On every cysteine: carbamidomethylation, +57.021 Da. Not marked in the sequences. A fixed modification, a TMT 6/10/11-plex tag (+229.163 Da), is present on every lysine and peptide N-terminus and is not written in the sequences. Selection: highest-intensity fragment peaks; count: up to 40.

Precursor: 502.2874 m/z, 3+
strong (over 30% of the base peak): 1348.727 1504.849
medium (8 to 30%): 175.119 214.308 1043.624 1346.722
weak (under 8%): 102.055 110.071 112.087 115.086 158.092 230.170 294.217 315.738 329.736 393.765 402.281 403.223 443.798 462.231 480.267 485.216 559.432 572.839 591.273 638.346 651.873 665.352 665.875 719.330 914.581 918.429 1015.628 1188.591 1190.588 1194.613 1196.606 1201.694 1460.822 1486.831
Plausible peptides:
#1 KAQQETGER (confidence 0.99)
Modified residues: only the fixed ones
Chemical formula: C57[13C]8H111N17[15N]2O21
Calculated monoisotopic mass: 1503.8411 Da
Error: -0.5 ppm
Explained intensity: 62%
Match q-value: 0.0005
Protein's organism: Homo sapiens
Measured neutral mass: 1503.840 Da
Order not fixed by the main ion series: none
Peak identities: parent at 1504.85; y1 at 175.12; b5 at 1043.62; intact tag at 230.17; b4 at 914.58; b7 at 1201.69; y4 at 462.23; a5 at 1015.63; b8++ at 665.88; b3++ at 393.77; a1 at 559.43; y1-NH3 at 158.09; b1++ at 294.22; imm(R-NH3) at 112.09; b6++ at 572.84; imm(E) at 102.06; y8 at 918.43; b2++ at 329.74; y6 at 719.33; y5 at 591.27

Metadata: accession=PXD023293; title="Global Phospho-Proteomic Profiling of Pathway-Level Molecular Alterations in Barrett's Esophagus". Species sampled: Homo sapiens. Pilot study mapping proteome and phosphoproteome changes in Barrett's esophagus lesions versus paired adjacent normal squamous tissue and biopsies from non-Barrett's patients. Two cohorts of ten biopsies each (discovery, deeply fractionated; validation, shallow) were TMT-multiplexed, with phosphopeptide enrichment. Experimental condition: material: esophageal biopsy; multiplexed: Barrett's esophagus, paired adjacent normal and non-Barrett's control biopsies. Protein cleavage by trypsin. Measured on Q Exactive HF-X. Peaks come from MaxQuant's processed lists, in which most multiply charged fragments are given as 1+.